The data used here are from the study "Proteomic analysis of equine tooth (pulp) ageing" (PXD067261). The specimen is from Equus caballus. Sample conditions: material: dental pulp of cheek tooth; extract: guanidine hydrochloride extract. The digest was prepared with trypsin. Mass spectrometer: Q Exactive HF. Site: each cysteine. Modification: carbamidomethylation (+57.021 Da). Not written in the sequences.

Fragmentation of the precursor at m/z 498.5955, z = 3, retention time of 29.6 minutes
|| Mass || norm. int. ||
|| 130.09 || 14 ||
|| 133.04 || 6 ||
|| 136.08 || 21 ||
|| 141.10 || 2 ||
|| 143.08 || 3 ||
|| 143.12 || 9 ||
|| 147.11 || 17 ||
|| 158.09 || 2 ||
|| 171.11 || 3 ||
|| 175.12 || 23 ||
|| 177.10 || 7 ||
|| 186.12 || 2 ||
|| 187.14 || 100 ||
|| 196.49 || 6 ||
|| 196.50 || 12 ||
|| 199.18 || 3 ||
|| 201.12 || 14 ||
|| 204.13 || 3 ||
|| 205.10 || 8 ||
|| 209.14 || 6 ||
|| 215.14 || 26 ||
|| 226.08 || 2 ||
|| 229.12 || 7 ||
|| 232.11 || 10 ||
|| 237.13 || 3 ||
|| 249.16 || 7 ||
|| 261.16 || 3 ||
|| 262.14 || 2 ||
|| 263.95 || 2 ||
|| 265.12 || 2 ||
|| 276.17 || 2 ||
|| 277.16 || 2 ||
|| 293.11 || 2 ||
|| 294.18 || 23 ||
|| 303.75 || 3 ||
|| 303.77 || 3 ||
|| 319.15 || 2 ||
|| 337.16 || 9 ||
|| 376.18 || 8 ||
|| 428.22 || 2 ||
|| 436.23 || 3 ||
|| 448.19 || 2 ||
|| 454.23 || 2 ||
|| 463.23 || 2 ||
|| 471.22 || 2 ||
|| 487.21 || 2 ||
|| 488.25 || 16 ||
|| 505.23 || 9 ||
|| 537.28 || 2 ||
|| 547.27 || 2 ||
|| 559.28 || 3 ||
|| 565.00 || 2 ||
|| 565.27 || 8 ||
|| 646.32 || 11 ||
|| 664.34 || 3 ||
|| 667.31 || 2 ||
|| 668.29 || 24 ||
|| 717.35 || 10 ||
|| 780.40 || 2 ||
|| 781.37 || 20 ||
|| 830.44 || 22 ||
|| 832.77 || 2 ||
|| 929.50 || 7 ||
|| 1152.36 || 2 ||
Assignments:
175.12  y(1) +R
488.25  y(4) +PTD
559.28  y(5) +A
646.32  y(6) +S
717.35  y(7) +A
830.44  y(8) +L
929.50  y(9) +V
229.12  b(2) +VE
428.22  b(4) +AQ
565.27  b(5) +H
664.34  b(6) +V
158.09  y(1)-NH3
471.22  y(4)-NH3
547.27  b(5)-H2O
201.12  a(2)
537.28  a(5)
337.16  internal-AQH
ID: VEAQHVLASAPTDR
Est. probability: 99%
Modified residues: none
Elemental formula: C63H104N20O22
Monoisotopic mass: 1492.7634 Da
Bond coverage: 9 of 13
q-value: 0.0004
Species: Equus caballus
Neutral mass: 1492.765 Da
Order not fixed by the main ion series: V1-E2, A3-Q4, P11-D13